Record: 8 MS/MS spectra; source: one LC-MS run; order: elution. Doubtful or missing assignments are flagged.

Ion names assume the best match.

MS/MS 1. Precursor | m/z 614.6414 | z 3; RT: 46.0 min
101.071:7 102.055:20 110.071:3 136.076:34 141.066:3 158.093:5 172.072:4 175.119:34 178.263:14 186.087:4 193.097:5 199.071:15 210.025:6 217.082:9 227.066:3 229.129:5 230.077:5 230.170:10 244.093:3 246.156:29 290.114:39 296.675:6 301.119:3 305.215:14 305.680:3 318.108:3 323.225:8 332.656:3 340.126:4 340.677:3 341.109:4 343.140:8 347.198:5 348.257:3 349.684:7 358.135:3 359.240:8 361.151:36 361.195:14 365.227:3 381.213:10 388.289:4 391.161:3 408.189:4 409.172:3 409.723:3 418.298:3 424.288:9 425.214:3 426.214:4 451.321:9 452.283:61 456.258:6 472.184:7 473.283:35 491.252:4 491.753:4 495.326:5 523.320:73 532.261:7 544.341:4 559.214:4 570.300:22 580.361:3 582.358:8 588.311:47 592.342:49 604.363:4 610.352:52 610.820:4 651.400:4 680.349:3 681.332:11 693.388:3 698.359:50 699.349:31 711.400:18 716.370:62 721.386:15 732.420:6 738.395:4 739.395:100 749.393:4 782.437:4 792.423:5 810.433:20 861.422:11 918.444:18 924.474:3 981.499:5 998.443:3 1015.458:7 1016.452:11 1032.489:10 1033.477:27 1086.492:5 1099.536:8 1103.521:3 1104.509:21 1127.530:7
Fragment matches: no ion series assigned
Plausible peptides: no reliable match

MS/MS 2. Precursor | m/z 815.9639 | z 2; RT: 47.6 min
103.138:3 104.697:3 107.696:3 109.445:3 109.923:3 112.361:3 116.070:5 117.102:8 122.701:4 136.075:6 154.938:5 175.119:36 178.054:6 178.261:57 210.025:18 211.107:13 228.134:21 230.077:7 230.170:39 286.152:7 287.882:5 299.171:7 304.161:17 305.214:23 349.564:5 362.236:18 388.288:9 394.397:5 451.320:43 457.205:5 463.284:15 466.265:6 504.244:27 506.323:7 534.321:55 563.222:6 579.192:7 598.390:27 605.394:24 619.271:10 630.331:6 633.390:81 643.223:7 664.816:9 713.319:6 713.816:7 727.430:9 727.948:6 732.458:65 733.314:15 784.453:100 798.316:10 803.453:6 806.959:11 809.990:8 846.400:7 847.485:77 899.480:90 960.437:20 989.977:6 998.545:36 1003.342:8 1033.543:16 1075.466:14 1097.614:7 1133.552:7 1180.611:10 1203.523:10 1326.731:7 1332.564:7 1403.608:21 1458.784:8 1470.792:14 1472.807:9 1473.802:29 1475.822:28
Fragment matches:
whole tag: 305.214
b1: 362.236
y1: 451.320
b2: 463.284
a3: 506.323
b3: 534.321
y2: 598.390
a4: 605.394
b4: 633.390
y3: 727.430
b5: 732.458
y4: 784.453
prec-H2O++: 806.959
b6: 847.485
y5: 899.480
y6: 998.545
b8: 1033.543
y7: 1097.614
b9: 1180.611
Plausible peptides:
#1 [TMTpro]-GTAVVN[Deamidated]GEFK[TMTpro], probability 90%

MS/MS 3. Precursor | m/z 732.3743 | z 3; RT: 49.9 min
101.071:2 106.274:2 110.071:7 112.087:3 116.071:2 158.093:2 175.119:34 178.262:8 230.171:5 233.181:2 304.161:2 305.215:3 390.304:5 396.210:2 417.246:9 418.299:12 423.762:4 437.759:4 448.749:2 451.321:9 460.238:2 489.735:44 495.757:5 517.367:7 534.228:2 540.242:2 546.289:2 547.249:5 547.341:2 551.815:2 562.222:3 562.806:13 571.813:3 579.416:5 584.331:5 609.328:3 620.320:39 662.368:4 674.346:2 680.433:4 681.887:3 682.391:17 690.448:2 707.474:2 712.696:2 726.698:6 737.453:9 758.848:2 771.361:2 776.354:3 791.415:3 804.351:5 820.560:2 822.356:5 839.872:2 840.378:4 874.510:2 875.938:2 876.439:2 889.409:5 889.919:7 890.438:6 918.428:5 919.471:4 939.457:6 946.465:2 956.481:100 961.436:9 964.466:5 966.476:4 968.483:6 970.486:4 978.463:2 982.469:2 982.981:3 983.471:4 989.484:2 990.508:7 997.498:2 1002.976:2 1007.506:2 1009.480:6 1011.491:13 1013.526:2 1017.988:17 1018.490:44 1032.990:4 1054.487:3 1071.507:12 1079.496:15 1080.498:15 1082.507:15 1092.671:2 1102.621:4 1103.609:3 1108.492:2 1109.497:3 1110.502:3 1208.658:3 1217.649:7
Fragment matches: no ion series assigned
Plausible peptides: none found

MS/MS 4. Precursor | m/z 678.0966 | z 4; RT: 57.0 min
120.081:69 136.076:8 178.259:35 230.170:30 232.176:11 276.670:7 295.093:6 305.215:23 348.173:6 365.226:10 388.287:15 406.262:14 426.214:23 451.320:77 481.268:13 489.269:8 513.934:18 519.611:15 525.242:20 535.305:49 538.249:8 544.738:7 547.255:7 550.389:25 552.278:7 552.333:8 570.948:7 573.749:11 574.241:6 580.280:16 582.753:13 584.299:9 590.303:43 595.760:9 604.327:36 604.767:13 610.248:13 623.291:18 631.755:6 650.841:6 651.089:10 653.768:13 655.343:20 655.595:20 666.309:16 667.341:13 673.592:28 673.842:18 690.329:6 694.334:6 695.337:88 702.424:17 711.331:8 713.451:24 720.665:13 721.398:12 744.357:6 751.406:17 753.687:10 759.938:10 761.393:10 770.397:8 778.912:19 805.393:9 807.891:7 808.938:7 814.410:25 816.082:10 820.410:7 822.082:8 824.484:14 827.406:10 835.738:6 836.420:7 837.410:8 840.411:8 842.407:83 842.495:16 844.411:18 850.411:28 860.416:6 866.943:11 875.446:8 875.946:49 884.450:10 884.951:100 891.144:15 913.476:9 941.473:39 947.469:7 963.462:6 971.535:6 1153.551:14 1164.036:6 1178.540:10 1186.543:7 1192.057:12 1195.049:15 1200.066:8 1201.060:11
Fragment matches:
imm(F): 120.081
imm(Y): 136.076
whole tag: 305.215
b1: 406.262
y1: 451.320
y7+++: 519.611
b2: 535.305
y2: 550.389
y9+++: 590.303
a3: 667.341
prec-H2O++++: 673.592
prec-NH3++++: 673.842
b3: 695.337
y6++: 702.424
y3: 713.451
y7-NH3++: 770.397
y7++: 778.912
a4: 814.410
y4-H2O: 824.484
y8++: 836.420
b4: 842.407
y4: 842.495
y9-H2O++: 875.946
y9++: 884.951
a5: 913.476
b5: 941.473
y5: 971.535
b7: 1153.551
Plausible peptides:
#1 [TMTpro]-TEC[Carbamidomethyl]FVPDDK[TMTpro]EEYVK[TMTpro] with a calcium ion in place of two protons (+37.947 Da); the site is not settled, probability 90%

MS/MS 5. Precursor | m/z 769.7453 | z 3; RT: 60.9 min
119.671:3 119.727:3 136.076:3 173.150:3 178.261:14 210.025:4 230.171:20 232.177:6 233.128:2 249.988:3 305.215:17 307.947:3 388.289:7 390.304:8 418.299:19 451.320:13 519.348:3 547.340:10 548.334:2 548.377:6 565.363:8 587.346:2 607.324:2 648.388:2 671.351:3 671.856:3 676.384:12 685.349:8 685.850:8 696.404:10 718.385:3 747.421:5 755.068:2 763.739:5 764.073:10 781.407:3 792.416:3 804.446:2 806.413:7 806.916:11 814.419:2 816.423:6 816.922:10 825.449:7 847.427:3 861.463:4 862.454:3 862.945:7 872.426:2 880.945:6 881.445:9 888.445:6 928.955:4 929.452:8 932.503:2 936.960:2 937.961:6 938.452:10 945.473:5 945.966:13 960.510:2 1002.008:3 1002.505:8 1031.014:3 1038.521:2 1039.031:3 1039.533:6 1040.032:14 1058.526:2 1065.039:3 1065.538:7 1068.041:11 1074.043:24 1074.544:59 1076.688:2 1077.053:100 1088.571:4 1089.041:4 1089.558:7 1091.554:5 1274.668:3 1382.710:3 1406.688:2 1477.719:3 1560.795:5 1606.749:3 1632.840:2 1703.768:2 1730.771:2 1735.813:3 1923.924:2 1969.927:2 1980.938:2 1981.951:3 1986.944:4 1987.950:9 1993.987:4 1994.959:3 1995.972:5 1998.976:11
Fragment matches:
whole tag: 305.215
a1: 390.304
b1: 418.299
y1: 451.320
a2: 519.348
b2: 547.340
y2-NH3: 548.334
y2: 565.363
a3: 648.388
b3: 676.384
y3: 696.404
b4: 747.421
prec-H2O+++: 763.739
prec-NH3+++: 764.073
b5: 804.446
y13++: 816.423
y13++ isotope: 816.922
y4: 847.427
b6: 861.463
y14-NH3++: 872.426
y14++: 880.945
y14++ isotope: 881.445
b7: 932.503
y15-NH3++: 936.960
y15++: 945.473
y5: 960.510
y6: 1088.571
y8: 1274.668
y12: 1560.795
Plausible peptides:
#1 [TMTpro]-LEEAGGATSVQIEMNK[TMTpro] with a sodium ion in place of a proton (+21.982 Da); the site is not settled, probability 90%

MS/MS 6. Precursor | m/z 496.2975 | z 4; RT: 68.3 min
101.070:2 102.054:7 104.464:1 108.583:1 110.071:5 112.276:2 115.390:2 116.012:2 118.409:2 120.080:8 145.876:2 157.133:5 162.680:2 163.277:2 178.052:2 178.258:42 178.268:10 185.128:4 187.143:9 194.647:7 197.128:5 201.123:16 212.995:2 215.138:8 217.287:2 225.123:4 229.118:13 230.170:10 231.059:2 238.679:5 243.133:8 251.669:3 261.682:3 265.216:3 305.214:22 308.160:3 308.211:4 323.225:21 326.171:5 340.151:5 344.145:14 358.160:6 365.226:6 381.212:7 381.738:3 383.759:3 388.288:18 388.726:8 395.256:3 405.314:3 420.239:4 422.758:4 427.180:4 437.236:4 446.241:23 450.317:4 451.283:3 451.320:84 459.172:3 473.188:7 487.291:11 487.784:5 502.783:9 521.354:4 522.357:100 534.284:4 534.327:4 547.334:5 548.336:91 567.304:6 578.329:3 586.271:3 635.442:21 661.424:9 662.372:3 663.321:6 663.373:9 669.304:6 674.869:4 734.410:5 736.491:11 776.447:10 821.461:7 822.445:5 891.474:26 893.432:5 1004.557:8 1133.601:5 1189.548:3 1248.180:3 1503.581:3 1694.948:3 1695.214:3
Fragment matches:
imm(E): 102.054
LA-CO internal: 157.133
LA internal: 185.128
LT-CO internal: 187.143
LT-H2O internal: 197.128
DI-CO internal: 201.123
LT internal: 215.138
LE-H2O internal: 225.123
DI internal: 229.118
DD internal: 231.059
LE internal: 243.133
y2++: 261.682
whole tag: 305.214
DLE-H2O internal: 340.151
DID internal: 344.145
DLE internal: 358.160
b4++: 388.726
a1: 405.314
b5-H2O++: 437.236
b5++: 446.241
y1: 451.320
DIDD internal: 459.172
DDLE internal: 473.188
b6++: 502.783
y2: 522.357
b2: 548.336
b7++: 567.304
y3: 635.442
b3: 661.424
y4: 736.491
b4: 776.447
b5: 891.474
b6: 1004.557
b7: 1133.601
Plausible peptides:
#1 K[TMTpro]DIDDLELTLAK[TMTpro], probability 98%

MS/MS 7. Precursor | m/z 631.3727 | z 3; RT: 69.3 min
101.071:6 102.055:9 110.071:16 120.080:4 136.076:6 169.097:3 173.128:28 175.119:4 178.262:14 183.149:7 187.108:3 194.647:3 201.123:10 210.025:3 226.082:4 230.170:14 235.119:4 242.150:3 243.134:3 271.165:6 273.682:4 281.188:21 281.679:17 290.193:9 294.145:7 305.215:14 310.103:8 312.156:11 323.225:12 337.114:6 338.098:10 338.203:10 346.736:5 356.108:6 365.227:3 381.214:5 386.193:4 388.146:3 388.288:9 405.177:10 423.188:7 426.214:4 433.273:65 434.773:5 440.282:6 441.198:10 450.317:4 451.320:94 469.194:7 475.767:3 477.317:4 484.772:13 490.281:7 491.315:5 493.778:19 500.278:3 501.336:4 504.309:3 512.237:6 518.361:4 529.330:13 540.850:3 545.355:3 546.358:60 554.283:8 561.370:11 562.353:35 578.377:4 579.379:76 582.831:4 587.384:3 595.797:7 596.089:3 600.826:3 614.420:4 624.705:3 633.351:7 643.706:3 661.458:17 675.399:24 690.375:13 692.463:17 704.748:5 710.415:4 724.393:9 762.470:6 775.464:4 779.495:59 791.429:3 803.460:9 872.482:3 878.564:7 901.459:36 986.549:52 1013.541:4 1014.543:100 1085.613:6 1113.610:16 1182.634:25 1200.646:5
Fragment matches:
imm(Q): 101.071
imm(E): 102.055
VS-H2O internal: 169.097
SL-CO internal: 173.128
VS internal: 187.108
SL internal: 201.123
LQ internal: 242.150
LE internal: 243.134
y2-NH3++: 281.679
y2++: 290.193
whole tag: 305.215
ED[Dehydrated]E-H2O internal: 338.098
y3++: 346.736
ED[Dehydrated]E internal: 356.108
b1: 433.273
y1: 451.320
LED[Dehydrated]E internal: 469.194
a2: 518.361
b2-NH3: 529.330
b2: 546.358
y2-H2O: 561.370
y2-NH3: 562.353
y2: 579.379
b3: 675.399
y3: 692.463
y4-NH3: 762.470
y4: 779.495
y5: 878.564
b5: 901.459
a6: 986.549
b6: 1014.543
a7: 1085.613
b7: 1113.610
b8-H2O: 1182.634
b8: 1200.646
Plausible peptides:
#1 [TMTpro]-QLED[Dehydrated]ELVSLQK[TMTpro], probability 60%
#2 [TMTpro]-QLEDE[Dehydrated]LVSLQK[TMTpro], probability 30%
The peaks do not settle the modification site.

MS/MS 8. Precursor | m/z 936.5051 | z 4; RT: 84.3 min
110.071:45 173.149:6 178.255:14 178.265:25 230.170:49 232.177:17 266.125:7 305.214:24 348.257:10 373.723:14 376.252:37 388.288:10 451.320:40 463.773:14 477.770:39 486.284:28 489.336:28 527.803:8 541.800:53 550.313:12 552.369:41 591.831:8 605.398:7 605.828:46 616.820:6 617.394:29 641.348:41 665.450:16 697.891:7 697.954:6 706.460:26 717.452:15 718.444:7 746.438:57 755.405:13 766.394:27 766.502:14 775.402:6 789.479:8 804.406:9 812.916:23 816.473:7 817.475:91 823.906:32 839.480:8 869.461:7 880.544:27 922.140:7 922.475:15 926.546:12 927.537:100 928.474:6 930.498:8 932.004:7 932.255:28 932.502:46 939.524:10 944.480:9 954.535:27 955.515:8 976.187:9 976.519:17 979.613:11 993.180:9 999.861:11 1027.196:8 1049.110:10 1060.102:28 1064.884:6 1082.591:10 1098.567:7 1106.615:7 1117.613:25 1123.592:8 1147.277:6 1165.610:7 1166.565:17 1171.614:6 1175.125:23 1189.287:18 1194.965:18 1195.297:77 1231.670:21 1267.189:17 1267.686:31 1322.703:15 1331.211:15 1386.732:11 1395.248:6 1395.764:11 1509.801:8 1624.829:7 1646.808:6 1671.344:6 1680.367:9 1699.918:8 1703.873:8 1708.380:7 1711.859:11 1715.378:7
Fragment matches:
imm(H): 110.071
HQ internal: 266.125
whole tag: 305.214
a1: 348.257
b1: 376.252
y1: 451.320
b6++: 477.770
b2: 489.336
b7++: 541.800
y2: 552.369
b8++: 605.828
b3: 617.394
b9++: 641.348
y3: 665.450
b10++: 697.891
y7-NH3++: 697.954
y7++: 706.460
a4: 718.444
b4: 746.438
b11++: 755.405
y4: 766.502
a5: 789.479
b12-NH3++: 804.406
b12++: 812.916
b5: 817.475
b13++: 869.461
y5: 880.544
b19+++: 922.140
b19+++ isotope: 922.475
a6: 926.546
y19+++: 930.498
prec-H2O++++: 932.004
prec-NH3++++: 932.255
prec-NH3++++ isotope: 932.502
y11++: 939.524
b6: 954.535
y20+++: 976.187
y20+++ isotope: 976.519
y6: 979.613
b21+++: 993.180
y21+++: 999.861
y13++: 1060.102
b7: 1082.591
y14++: 1117.613
b18++: 1166.565
y15++: 1175.125
y16++: 1231.670
y17++: 1267.189
y17++ isotope: 1267.686
y18-NH3++: 1322.703
y18++: 1331.211
y19-NH3++: 1386.732
y19++: 1395.248
b11: 1509.801
b12: 1624.829
Plausible peptides:
#1 [TMTpro]-ALQEAHQQALDDLQAEEDK[TMTpro]VNTLTK[TMTpro] + a sodium ion in place of a proton (+21.982 Da) (site open), probability 90%

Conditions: The biological material was derived from Mus musculus. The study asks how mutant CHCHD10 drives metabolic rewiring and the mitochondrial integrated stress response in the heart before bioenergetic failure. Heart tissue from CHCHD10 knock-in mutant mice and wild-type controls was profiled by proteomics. The sample: material: heart. Proteins were proteolysed with trypsin. Spectra from Orbitrap Fusion Lumos, fragmentation method HCD.